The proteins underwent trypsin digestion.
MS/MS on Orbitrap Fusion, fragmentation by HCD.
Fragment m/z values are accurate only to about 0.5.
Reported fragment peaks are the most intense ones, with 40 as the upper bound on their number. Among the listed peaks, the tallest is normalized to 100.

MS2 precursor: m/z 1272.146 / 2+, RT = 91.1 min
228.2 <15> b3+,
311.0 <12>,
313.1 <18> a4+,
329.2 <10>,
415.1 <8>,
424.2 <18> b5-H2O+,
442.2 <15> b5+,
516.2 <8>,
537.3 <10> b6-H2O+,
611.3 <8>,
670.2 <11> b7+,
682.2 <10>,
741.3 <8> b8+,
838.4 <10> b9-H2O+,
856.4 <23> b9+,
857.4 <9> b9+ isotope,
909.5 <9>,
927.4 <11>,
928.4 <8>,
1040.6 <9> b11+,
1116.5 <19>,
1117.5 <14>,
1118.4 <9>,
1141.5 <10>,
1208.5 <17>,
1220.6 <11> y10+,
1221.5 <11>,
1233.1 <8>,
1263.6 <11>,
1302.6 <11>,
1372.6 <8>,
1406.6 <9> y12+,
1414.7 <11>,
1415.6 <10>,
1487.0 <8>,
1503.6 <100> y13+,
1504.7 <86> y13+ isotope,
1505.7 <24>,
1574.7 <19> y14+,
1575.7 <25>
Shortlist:
1) IGGITLDADLAPGEYRPLTEEEIA	0.90
PTMs: none; Intensity explained: 57%; Backbone bonds with an ion: 9 of 23; Observed mass: 2542.277 Da; Cleavage: one end was not made by the enzyme; Residues whose order the peaks leave open: I1-G3, I4-T5, L6-D7, G13-E14, Y15-A24